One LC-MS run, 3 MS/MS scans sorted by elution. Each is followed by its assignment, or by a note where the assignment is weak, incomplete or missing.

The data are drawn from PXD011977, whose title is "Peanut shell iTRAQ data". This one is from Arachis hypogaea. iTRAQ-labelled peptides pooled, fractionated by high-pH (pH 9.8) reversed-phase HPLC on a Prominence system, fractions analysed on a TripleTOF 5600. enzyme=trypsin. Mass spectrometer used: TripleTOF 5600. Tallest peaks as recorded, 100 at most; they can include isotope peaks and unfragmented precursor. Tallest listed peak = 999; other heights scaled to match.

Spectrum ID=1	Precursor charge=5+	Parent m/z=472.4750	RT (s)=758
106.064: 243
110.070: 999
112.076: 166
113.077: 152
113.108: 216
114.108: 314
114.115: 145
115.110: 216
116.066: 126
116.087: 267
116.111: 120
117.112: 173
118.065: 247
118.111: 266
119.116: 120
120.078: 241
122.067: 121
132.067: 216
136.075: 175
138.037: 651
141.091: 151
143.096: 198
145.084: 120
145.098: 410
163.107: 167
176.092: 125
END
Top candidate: none found

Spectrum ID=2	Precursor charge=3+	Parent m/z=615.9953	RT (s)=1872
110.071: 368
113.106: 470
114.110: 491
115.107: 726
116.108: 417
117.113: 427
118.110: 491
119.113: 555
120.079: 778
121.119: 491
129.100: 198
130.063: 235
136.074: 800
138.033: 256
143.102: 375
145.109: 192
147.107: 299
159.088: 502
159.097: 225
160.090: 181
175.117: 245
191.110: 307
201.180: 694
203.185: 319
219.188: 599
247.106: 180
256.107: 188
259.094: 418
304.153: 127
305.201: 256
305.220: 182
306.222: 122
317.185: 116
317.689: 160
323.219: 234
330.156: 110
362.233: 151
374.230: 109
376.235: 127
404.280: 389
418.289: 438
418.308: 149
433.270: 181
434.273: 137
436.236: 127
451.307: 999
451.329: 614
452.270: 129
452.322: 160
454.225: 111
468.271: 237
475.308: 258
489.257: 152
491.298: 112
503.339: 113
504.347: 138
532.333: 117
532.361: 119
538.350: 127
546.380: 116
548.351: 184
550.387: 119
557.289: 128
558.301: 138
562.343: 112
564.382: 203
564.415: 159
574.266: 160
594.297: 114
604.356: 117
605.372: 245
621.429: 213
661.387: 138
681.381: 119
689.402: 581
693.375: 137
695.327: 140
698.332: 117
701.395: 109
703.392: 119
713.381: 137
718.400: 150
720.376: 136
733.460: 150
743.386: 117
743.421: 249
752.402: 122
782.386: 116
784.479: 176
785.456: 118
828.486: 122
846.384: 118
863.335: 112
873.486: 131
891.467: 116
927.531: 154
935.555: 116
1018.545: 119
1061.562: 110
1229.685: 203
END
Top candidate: [+304.2054]-LQDETGLC[+57.0215]SSK[+304.2054] (prob. 45%)
Ions assigned: y2 = 538.350, b1 = 418.289, b3 = 661.387, b5 = 891.467, b7 = 1061.562, reporter = 113.106, reporter = 114.110, reporter = 115.107, reporter = 116.108, reporter = 117.113, reporter = 118.110, reporter = 119.113, reporter = 121.119

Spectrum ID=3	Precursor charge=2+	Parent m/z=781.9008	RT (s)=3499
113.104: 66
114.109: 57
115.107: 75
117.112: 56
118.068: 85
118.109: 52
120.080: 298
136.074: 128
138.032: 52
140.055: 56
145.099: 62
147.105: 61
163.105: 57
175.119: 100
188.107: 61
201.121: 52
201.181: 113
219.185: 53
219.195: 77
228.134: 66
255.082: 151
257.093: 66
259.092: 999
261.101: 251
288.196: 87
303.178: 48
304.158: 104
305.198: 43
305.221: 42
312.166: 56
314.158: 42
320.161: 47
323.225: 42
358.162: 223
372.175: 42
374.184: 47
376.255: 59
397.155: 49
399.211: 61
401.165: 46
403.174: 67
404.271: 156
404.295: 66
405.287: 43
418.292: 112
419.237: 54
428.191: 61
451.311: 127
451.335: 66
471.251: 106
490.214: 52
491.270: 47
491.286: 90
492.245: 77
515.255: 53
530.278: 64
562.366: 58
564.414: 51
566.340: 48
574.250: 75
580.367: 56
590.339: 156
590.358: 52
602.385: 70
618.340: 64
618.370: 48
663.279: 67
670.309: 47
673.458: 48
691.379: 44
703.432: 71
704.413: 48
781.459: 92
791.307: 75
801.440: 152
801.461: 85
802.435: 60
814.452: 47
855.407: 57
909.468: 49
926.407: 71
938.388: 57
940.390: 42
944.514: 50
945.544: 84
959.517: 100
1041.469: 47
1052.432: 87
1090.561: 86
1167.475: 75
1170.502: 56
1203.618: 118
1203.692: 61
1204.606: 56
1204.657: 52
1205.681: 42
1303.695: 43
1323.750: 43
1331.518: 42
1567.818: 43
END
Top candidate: unassigned